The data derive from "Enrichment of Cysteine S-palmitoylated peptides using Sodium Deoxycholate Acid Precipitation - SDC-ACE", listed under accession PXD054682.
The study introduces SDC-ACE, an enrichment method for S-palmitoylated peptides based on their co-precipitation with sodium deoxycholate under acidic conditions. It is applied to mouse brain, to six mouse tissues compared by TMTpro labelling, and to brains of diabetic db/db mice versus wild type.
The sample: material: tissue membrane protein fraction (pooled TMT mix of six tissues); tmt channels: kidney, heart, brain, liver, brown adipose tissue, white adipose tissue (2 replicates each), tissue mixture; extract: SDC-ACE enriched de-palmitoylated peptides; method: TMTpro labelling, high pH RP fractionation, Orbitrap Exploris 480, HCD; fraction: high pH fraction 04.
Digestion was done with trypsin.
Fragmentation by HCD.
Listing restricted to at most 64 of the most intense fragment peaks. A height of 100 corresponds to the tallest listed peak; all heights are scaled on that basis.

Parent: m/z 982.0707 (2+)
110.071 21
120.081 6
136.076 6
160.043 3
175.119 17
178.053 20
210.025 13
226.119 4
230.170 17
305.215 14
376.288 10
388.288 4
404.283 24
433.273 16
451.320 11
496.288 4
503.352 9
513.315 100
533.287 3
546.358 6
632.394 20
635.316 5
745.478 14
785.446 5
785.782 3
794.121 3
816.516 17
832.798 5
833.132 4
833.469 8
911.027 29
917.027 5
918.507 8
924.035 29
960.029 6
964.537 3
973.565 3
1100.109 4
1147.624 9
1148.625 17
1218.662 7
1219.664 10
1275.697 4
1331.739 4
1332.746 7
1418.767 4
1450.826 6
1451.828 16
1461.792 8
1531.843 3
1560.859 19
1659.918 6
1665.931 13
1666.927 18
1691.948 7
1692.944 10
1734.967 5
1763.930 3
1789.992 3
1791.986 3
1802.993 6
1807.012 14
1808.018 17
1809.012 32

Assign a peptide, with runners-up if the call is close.
(+304.21)-VVEIAPATHLDPQLR [99%]

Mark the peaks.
{"Imm-H": 110.071, "y1": 175.119, "tag ion": 305.215, "a1": 376.288, "b1": 404.283, "y4-NH3": 496.288, "b2": 503.352, "y4": 513.315, "b3": 632.394, "internal PATHLD": 635.316, "b4": 745.478, "b5": 816.516, "precursor-NH3++": 973.565, "y10": 1147.624, "y11": 1218.662, "y12": 1331.739, "b11": 1450.826}

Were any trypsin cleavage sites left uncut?
No, none.

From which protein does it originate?
Pyruvate carboxylase, mitochondrial (Pc, Q05920, Mus musculus), residues 274 to 288 (other genes whose proteins hold it: 1).